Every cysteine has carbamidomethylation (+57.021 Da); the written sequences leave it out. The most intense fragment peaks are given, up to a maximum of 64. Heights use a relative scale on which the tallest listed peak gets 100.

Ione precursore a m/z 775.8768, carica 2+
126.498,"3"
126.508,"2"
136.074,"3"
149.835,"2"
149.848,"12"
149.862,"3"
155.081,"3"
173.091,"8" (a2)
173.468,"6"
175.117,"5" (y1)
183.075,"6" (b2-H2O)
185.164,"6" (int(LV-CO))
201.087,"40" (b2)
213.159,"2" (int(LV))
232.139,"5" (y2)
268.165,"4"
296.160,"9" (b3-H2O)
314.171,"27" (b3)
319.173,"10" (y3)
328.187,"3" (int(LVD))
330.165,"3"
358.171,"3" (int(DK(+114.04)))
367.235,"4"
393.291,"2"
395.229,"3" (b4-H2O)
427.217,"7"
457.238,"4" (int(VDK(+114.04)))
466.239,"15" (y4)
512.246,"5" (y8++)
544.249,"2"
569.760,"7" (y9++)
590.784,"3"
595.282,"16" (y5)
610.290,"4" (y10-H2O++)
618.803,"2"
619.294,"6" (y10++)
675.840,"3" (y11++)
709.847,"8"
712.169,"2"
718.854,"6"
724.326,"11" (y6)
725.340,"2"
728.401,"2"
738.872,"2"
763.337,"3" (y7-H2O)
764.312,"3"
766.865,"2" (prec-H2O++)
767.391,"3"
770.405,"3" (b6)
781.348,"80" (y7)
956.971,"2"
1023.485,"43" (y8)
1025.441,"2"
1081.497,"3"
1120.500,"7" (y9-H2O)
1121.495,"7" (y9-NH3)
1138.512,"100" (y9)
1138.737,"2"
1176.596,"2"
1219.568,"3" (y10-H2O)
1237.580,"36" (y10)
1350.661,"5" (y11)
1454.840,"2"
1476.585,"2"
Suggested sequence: EALVDK(+114.04)GEEFSGR (near certain, 99%)
Mods: a diglycine remnant of ubiquitin on K6
Neutral mass: 1549.739 Da

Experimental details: Sampled organism(s): Mus musculus. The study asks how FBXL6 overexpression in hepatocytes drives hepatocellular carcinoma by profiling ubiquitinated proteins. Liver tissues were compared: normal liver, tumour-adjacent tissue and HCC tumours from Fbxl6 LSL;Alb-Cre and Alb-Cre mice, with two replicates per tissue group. Experimental condition: material: liver tissue; health: normal tissue. Proteins were proteolysed with trypsin. Measured on Orbitrap Fusion (HCD).